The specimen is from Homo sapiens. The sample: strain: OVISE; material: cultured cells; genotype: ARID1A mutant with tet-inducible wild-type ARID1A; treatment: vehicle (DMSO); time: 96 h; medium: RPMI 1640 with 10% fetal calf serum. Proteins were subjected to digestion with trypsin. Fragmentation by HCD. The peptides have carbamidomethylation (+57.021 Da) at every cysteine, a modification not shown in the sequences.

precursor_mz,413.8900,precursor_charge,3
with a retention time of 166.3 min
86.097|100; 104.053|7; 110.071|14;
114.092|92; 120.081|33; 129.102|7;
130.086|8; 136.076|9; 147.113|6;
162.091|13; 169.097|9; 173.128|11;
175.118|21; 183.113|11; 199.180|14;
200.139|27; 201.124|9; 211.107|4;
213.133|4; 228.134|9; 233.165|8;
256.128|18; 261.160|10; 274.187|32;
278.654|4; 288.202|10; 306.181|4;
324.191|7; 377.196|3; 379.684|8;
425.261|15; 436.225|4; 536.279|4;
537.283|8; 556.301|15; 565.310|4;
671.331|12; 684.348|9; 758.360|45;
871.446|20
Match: (+42.01)-VNILSDMHLR
Estimated probability: 0.99
Mods: acetylation on the N-terminus
Elemental formula: C53H90N16O16S
Monoisotopic mass: 1238.6441 Da
Precursor mass error: +3.2 ppm
Explained intensity: 66%
Bond coverage: 8 of 9
Taxon: Homo sapiens
Peak assignments: y1 175.118, y2 288.202, y3 425.261, y3++ 213.133, y4 556.301, y4++ 278.654, y5 671.331, y6 758.360, y6++ 379.684, y7 871.446, y7++ 436.225, b2 256.128, a1 114.092, a2 228.134, int(LS-CO) 173.128, int(LS-H2O) 183.113, int(LS) 201.124, imm(L/I) 86.097, imm(M) 104.053, imm(H) 110.071